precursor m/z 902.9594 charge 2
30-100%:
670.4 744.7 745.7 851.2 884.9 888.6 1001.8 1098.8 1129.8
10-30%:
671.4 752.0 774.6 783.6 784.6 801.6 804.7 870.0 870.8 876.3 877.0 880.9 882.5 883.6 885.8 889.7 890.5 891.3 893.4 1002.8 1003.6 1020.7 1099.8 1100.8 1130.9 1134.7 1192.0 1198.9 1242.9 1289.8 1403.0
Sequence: SVMSSALQIDEQLQQK - good
Mods: none
Monoisotopic mass: 1803.9037 Da
Error: +0.3 ppm
Matched intensity: 37%
Identified fragments: {"y7": 888.6, "y8": 1001.8, "y9": 1129.8, "y10": 1242.9, "y13++": 744.7, "b8": 804.7, "b12": 1289.8, "b13": 1403.0, "y7 isotope": 889.7, "y8 isotope": 1002.8, "y9 isotope": 1130.9}

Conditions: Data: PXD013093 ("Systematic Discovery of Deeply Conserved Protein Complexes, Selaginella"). The sample analysed here came from Selaginella moellendorffii. Sample conditions: run type: fraction series; material: green tissue; extract: native protein extract, size exclusion chromatography; fraction: SEC fraction 06. The proteins were cleaved with trypsin. Instrument used: Orbitrap Fusion Lumos. The fragment scans are low resolution (about ±0.5 m/z).